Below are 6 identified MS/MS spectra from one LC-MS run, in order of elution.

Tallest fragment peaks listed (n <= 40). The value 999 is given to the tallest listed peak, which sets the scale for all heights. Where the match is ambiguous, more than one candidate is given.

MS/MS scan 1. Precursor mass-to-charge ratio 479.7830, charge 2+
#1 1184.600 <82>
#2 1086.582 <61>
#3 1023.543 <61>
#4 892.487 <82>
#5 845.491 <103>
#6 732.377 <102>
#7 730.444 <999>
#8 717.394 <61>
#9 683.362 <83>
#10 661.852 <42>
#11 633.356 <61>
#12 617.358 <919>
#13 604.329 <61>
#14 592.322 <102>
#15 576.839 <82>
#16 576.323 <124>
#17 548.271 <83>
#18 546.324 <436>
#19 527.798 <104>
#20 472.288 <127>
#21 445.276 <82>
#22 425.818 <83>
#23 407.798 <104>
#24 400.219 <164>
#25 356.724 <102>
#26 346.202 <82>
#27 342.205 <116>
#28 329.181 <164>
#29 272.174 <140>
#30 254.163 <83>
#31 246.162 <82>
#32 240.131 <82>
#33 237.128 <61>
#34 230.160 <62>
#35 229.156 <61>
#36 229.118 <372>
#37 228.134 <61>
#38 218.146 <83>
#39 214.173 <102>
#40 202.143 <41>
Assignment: DIIATVQAK [very strong]
Modified residues: none
Molecular formula: C42H75N11O14
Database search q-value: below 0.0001
Fragment assignments:
730.444,y7
617.358,y6
546.324,y5
229.118,b2
329.181,y3-NH3
400.219,internal ATVQ
342.205,b3
356.724,y7-H2O²⁺
218.146,y2
346.202,y3
445.276,y4
228.134,internal VQ

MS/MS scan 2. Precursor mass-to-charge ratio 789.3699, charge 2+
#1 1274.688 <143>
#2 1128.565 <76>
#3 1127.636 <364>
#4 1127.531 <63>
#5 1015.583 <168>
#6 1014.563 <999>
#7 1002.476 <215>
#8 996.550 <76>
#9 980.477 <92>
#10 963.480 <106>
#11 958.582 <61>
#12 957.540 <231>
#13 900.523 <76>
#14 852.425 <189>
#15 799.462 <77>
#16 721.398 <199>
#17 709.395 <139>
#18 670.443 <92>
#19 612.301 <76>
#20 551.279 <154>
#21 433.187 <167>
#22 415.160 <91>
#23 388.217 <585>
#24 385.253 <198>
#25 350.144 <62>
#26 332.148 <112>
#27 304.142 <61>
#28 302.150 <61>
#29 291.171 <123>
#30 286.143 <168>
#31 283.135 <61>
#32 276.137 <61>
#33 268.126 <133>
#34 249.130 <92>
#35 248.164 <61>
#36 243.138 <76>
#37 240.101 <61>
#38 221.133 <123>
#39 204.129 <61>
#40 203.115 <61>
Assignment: EGYTFQMGLYPSGK [strong]
Modified residues: none
Molecular formula: C72H104N16O22S
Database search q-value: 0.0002
Fragment assignments:
388.217,y4
721.398,y7
852.425,y8
551.279,y5
291.171,y3
980.477,y9
302.150,internal MGL

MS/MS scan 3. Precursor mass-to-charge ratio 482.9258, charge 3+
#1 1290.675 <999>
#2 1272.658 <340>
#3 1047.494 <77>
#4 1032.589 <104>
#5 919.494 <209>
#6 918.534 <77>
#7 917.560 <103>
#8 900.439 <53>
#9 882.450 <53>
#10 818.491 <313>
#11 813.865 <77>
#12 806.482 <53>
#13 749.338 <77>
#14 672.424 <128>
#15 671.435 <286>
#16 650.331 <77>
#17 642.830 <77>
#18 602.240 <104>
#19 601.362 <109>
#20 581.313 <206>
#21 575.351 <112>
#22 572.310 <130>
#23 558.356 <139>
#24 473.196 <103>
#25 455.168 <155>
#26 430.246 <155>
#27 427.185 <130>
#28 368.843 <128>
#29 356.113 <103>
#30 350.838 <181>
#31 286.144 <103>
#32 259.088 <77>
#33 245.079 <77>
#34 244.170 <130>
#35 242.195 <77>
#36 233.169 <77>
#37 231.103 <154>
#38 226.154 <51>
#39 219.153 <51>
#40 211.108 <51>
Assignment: GVEEDVFIKWPK [very strong]
Modified residues: none
Molecular formula: C69H103N15O19
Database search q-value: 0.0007
Fragment assignments:
1290.675,y10
1272.658,y10-H2O
818.491,y6
671.435,y5
581.313,y9²⁺
430.246,y3
244.170,y2
572.310,y9-H2O²⁺
1032.589,y8
286.144,b3
917.560,y7
245.079,internal ED
226.154,y2-H2O

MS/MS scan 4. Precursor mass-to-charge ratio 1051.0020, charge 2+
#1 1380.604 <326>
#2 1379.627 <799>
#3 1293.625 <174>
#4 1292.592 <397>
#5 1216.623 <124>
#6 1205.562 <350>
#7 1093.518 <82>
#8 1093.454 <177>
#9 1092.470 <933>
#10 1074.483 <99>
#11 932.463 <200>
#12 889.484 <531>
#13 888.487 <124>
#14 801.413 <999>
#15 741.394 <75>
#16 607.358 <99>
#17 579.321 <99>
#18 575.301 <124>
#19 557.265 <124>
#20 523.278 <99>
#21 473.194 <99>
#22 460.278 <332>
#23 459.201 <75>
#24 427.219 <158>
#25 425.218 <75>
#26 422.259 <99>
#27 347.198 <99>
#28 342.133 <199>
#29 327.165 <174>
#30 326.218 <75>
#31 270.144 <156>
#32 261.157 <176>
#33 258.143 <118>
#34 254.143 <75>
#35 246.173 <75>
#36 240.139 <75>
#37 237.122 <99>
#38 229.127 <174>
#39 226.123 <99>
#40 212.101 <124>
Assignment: SVASLTYSSLC[Carbamidomethyl]MPEDITAR [strong]
Modified residues: carbamidomethylation on C11
Molecular formula: C88H145N23O32S2
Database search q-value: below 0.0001
Fragment assignments:
801.413,y7
1092.470,y9
1379.627,y12
1292.592,y11
1205.562,y10
932.463,y8
229.127,y2-NH3
327.165,b4-H2O
258.143,b3
1074.483,y9-H2O
347.198,y3

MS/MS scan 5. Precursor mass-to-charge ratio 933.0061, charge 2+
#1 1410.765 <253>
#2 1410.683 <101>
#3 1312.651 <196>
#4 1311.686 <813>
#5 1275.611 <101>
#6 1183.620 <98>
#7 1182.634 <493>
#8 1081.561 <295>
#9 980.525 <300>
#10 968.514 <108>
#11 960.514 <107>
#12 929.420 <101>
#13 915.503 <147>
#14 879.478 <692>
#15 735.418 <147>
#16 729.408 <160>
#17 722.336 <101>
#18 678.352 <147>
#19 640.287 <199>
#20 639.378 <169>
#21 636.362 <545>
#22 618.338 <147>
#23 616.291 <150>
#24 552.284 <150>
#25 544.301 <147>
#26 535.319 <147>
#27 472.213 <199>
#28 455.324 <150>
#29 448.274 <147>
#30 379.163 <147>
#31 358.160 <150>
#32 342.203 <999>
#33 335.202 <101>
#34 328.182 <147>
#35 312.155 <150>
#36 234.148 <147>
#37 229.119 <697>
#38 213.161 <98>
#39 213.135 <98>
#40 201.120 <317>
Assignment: DLLLVETTTGSVTSLTSK [very strong]
Modified residues: none
Molecular formula: C80H141N19O31
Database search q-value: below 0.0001
Fragment assignments:
342.203,b3
1311.686,y13
229.119,b2
879.478,y9
636.362,y6
1182.634,y12
201.120,a2
980.525,y10
1081.561,y11
234.148,y2
448.274,y4
535.319,y5
618.338,y6-H2O
735.418,y7
968.514,b9-H2O
213.161,internal LV

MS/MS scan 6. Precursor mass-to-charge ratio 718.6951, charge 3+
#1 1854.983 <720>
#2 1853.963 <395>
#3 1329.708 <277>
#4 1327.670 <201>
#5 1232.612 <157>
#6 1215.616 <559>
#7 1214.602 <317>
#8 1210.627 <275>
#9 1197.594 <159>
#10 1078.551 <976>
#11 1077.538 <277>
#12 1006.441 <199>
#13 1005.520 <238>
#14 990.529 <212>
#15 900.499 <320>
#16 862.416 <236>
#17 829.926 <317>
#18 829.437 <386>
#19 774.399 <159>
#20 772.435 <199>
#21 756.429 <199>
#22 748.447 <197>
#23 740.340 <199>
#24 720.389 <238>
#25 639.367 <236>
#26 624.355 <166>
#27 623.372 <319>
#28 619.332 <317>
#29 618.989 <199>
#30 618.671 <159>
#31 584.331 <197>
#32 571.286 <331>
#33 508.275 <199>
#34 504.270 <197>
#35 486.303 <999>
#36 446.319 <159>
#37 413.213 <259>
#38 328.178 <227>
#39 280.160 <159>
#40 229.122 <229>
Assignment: [Acetyl]-MQPVESLLHSGYFHPTLR [strong]
Modified residues: acetylation on the N-terminus
Molecular formula: C98H148N26O27S
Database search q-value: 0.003
Fragment assignments:
486.303,y4
623.372,y5
1214.602,y10
1077.538,b9
639.367,internal PVESLL
990.529,y8
1327.670,y11
1197.594,y10-NH3

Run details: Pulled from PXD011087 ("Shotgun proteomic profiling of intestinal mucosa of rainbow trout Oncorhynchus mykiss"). Organism of origin: Oncorhynchus mykiss. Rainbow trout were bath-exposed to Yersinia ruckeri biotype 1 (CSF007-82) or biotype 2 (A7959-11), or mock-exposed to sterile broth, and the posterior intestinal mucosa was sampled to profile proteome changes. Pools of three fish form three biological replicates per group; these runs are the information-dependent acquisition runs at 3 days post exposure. The sample: material: posterior intestinal mucosa; treatment: Yersinia ruckeri biotype 2 (A7959-11) bath exposure; time: 3 days post exposure; extract: FASP tryptic digest. The peptides result from digestion with trypsin. The data come from TripleTOF 5600.